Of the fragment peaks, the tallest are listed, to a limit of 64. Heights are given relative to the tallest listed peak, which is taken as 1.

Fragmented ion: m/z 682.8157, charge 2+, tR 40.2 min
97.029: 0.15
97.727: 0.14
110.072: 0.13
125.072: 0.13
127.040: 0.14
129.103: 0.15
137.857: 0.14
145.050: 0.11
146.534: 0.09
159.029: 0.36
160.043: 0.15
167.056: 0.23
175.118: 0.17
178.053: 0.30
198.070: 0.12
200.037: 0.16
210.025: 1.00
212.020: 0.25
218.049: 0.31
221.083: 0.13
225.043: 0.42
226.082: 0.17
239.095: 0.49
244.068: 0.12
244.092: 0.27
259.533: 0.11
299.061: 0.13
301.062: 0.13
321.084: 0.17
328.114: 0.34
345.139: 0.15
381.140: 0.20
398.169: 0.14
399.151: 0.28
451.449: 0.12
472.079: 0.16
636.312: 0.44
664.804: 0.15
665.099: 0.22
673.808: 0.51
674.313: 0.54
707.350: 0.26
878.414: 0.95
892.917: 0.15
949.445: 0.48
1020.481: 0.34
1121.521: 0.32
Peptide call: QDTAAGNASSGMVR, 99%
Modifications: none; Formula: C52H89N19O22S; Calculated mass: 1363.6150 Da; Error: +1.3 ppm; Precursor neutral mass: 1363.617 Da
Fragment matches: {"878.414": "y9", "674.313": "parent-H2O^2+ 13C", "673.808": "parent-H2O^2+", "949.445": "y10", "636.312": "y6", "328.114": "b3-NH3", "1020.481": "y11", "1121.521": "y12", "399.151": "b4-NH3", "244.092": "b2", "707.350": "y7", "175.118": "y1", "226.082": "b2-H2O", "345.139": "b3", "398.169": "b4-H2O"}

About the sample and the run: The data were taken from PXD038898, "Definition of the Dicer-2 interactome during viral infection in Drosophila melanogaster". Organism of origin: Drosophila melanogaster. Recorded for this sample: material: whole adult flies; extract: anti-GFP immunoprecipitate. Protein digestion was performed with trypsin. The mass spectrometer was Q Exactive.